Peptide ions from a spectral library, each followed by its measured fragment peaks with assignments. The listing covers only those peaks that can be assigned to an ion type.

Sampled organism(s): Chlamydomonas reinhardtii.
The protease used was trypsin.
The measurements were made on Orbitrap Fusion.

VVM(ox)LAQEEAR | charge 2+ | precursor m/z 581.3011
'171.149': 495 a2
'175.119': 119 y1
'199.144': 257 b2
'246.156': 148 y2
'346.179': 467 b3
'459.264': 144 b4
'482.232': 334 y8²⁺
'504.241': 160 y4
'632.300': 451 y5
'703.336': 672 y6
'816.421': 999 y7
'899.458': 266 y8-CH4SO
'963.457': 621 y8
Est. probability: 0.99

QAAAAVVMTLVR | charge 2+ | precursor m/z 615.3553
'172.108': 167 a2
'175.119': 115 y1
'182.092': 144 b2-H2O
'200.103': 300 b2
'254.113': 99 b3-NH3
'271.139': 145 b3
'325.151': 386 b4-NH3
'395.204': 113 b5-H2O
'396.188': 368 b5-NH3
'495.257': 129 b6-NH3
'606.350': 904 parent-H2O²⁺
'619.359': 331 y5
'718.427': 999 y6
'817.495': 460 y7
'888.533': 521 y8
'959.573': 226 y9
'1030.609': 677 y10
'1101.644': 108 y11
Est. probability: 0.99

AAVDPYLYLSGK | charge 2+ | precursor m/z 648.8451
'115.087': 511 a2
'129.102': 64 y1-H2O
'136.075': 122 immonium Y
'143.081': 684 b2
'143.118': 86 AV-CO internal
'147.112': 41 y1
'171.112': 68 AV internal
'185.092': 35 DP-CO internal
'187.108': 76 y2-NH3
'204.133': 90 y2
'213.086': 37 DP internal
'215.103': 173 VD internal
'233.128': 205 PY-CO internal
'242.150': 185 b3
'261.123': 228 PY internal
'277.152': 61 YL internal
'286.139': 116 AVD internal
'291.165': 232 y3
'357.176': 114 b4
'374.206': 237 PYL internal
'376.151': 112 DPY internal
'404.249': 249 y4
'470.760': 363 y8²⁺
'489.233': 110 DPYL internal
'537.271': 142 PYLY internal
'567.313': 359 y5
'680.396': 354 y6
'737.385': 50 PYLYLS internal
'843.458': 244 y7
'922.501': 40 y8-H2O
'940.511': 999 y8
'1055.539': 340 y9
'1154.602': 96 y10
Est. probability: 0.99

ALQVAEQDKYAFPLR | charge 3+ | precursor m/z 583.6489
'101.071': 77 immonium Q
'120.081': 145 immonium F
'136.076': 179 immonium Y
'157.134': 999 a2
'175.119': 146 y1
'185.128': 273 b2
'200.139': 159 QV-CO internal
'228.134': 78 QV internal
'242.150': 105 LQ internal
'313.187': 196 b3
'368.229': 67 y3-NH3
'385.255': 402 y3
'522.274': 73 y13³⁺
'532.324': 257 y4
'560.300': 87 y9-H2O²⁺
'560.794': 96 y9-NH3²⁺
'603.361': 382 y5
'624.821': 132 y10-H2O²⁺
'633.827': 145 y10²⁺
'669.346': 731 y11²⁺
'718.880': 705 y12²⁺
'766.424': 376 y6
'773.903': 223 y13-H2O²⁺
'774.396': 485 y13-NH3²⁺
'782.909': 591 y13²⁺
'894.519': 145 y7
'1009.546': 152 y8
Est. probability: 0.99

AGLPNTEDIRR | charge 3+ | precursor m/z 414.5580
'175.119': 204 y1
'212.103': 89 PN internal
'222.655': 259 y3²⁺
'334.177': 89 y8³⁺
'395.214': 46 y6²⁺
'443.722': 37 y7-NH3²⁺
'444.304': 43 y3
'452.236': 184 y7²⁺
'492.249': 55 y8-NH3²⁺
'500.762': 999 y8²⁺
'557.221': 85 PNTED internal
'585.815': 128 y10²⁺
Est. probability: 0.99

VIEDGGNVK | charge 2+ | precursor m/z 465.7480
'185.165': 914 a2
'213.160': 136 b2
'229.093': 42 GGN internal
'243.134': 33 IE internal
'246.181': 28 y2
'360.224': 40 y3
'416.214': 65 y8²⁺
'474.267': 223 y5
'589.294': 233 y6
'700.327': 107 y7-H2O
'718.337': 999 y7
'831.420': 145 y8
Est. probability: 0.99